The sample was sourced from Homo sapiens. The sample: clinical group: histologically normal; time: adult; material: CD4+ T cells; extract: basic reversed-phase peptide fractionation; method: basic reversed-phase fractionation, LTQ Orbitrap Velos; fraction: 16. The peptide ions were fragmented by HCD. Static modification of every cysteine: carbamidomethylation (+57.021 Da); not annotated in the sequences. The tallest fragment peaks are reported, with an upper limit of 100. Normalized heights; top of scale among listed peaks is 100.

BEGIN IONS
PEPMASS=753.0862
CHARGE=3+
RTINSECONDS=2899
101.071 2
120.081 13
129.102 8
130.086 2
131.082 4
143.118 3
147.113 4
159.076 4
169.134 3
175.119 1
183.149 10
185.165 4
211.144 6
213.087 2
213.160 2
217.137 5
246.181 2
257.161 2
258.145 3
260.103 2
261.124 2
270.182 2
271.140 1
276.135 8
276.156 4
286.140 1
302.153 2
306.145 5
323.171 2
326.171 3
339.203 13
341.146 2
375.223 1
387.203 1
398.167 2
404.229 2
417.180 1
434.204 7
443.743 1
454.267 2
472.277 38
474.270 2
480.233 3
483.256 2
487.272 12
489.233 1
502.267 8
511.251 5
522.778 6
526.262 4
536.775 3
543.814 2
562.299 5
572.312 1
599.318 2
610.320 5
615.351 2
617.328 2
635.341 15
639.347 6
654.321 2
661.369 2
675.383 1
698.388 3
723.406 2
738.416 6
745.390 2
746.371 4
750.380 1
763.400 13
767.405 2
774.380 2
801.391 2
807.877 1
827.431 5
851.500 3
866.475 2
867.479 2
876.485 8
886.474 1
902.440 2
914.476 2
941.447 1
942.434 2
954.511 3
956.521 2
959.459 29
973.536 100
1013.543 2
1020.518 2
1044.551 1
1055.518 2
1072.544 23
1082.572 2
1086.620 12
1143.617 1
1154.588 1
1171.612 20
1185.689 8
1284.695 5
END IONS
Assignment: SAFQKPDQGIVIPLQYPVEK
ID confidence: firm
Modifications: none | Formula: C105H165N25O30 | Calculated mass: 2256.2154 Da | Precursor mass error: +9.5 ppm | Backbone bonds with an ion: 17 of 19 | Protein match: SH2 domain-containing protein 1A (SH2D1A, O60880) | Protein's organism: Homo sapiens | Neutral mass: 2256.237 Da | Order not fixed by the main ion series: S1-A2, P6-D7
What each peak is: 147.11 -> y1, 276.16 -> y2, 375.22 -> y3, 472.28 -> y4, 635.34 -> y5, 763.40 -> y6, 876.49 -> y7, 973.54 -> y8, 487.27 -> y8 2+, 1086.62 -> y9, 543.81 -> y9 2+, 1185.69 -> y10, 159.08 -> b2, 306.15 -> b3, 434.20 -> b4, 562.30 -> b5, 774.38 -> b7, 902.44 -> b8, 959.46 -> b9, 480.23 -> b9 2+, 1072.54 -> b10, 536.78 -> b10 2+, 1171.61 -> b11, 1284.70 -> b12, 129.10 -> y1-H2O, 130.09 -> y1-NH3, 258.15 -> y2-H2O, 454.27 -> y4-H2O, 617.33 -> y5-H2O, 745.39 -> y6-H2O, 746.37 -> y6-NH3, 417.18 -> b4-NH3, 941.45 -> b9-H2O, 942.43 -> b9-NH3, 1055.52 -> b10-NH3, 1154.59 -> b11-NH3, 131.08 -> a2, 1044.55 -> a10, 1143.62 -> a11, 183.15 -> internal-IP-CO, 185.17 -> internal-IV-CO, 211.14 -> internal-IP, 213.09 -> internal-PD, 213.16 -> internal-IV, 257.16 -> internal-QK, 261.12 -> internal-YP, 270.18 -> internal-GIV, 276.14 -> internal-FQ, 326.17 -> internal-PVE, 339.20 -> internal-PLQ, 341.15 -> internal-PDQ, 398.17 -> internal-PDQG, 404.23 -> internal-FQK, 489.23 -> internal-YPVE, 502.27 -> internal-PLQY, 511.25 -> internal-PDQGI, 599.32 -> internal-PLQYP, 610.32 -> internal-PDQGIV, 698.39 -> internal-PLQYPV, 101.07 -> immonium Q, 120.08 -> immonium F